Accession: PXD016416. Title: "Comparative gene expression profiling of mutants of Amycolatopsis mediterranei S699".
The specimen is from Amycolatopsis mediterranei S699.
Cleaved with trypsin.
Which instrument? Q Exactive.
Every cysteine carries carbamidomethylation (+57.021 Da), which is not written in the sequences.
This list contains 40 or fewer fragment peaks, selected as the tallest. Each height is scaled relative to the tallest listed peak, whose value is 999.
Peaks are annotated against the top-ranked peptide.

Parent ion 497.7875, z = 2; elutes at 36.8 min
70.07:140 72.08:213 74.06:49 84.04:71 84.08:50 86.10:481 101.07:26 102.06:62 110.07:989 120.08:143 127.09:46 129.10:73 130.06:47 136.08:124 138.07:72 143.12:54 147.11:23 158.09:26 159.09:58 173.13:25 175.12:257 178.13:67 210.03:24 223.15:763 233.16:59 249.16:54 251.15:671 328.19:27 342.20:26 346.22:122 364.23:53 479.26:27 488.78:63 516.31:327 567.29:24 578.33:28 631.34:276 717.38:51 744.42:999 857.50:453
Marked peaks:
  744.42 y6
  110.07 imm(H)
  223.15 a2
  251.15 b2
  86.10 imm(L/I)
  857.50 y7
  516.31 y4
  631.34 y5
  175.12 y1
  72.08 imm(V)
  346.22 b3-H2O
  84.04 imm(E-H2O)
  488.78 precursor-H2O++
  102.06 imm(E)
  364.23 b3
  578.33 b5
  328.19 internal IDV
  479.26 b4
  158.09 y1-NH3
  342.20 internal LID
Interpretation: HLIDVIER - confident
PTMs: none
Chemical formula: C44H75N13O13
Explained intensity: 83%
Backbone bonds with an ion: 6 of 7
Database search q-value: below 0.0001
From protein: Oxidoreductase (RAM_32245, A0A9R0P218)
Neutral mass: 993.560 Da
Order not fixed by the main ion series: I6-E7